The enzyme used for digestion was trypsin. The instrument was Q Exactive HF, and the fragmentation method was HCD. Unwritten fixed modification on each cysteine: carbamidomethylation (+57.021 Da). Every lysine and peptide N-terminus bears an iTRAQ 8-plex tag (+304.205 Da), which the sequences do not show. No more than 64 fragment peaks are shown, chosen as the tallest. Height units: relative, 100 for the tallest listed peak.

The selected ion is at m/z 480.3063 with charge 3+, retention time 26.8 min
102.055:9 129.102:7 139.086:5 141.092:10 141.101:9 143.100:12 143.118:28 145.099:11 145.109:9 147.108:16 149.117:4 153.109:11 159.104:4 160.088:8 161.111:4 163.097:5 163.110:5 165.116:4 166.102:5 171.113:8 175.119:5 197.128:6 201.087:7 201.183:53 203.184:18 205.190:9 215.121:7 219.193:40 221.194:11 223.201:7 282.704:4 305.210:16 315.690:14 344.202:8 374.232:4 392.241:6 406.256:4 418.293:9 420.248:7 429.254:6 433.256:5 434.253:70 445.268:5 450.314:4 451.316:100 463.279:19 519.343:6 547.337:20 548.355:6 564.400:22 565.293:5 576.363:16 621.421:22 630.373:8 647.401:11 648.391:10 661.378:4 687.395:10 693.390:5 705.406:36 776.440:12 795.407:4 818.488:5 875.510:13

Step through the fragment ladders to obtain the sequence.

The precursor appears at m/z 480.3063 with charge 3+; its neutral mass is 1437.897 Da.

From a start of water plus a proton (19.018), the y ions read from the C-terminal end:
y1 451.316: +432.298 = K(+304.21)
y2 564.400: +113.084 = L/I
y3 621.421: +57.021 = G
Difference between MH+ and the last y ion: 817.48 = a stretch that the mass alone does not identify

We read the b series from the N-terminus, starting from a proton (1.007):
b1 434.253: +433.246 = E with the terminal +304.21
b2 547.337: +113.084 = L/I
b4 705.406: +158.069 = a gap consistent with A + S, or G + T
b5 818.488: +113.082 = L/I
b6 875.510: +57.022 = G
What remains between the final b ion and the whole peptide (MH+, less water)? 545.38 = a gap consistent with K(+304.21) + L/I

Combined: EL[158.069 Da]LGLK. These steps give only the mass of each gap. L = Leu or Ile.

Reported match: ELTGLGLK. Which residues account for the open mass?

TG accounts for the 158.069 gap (calc. 158.069).
Peptide mass: 1437.902 Da (calculated).

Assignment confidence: very strong, 99%
Peak assignments: y1 +K 451.316 | y2 +L 564.400 | y2^2 282.704 | y3 +G 621.421 | b1 +E 434.253 | b2 +L 547.337 | b4 +TG 705.406 | b5 +L 818.488 | b6 +G 875.510 | b3-H2O 630.373 | b4-H2O 687.395 | a1 406.256 | a2 519.343 | imm(E) 102.055 | cleaved tag 305.210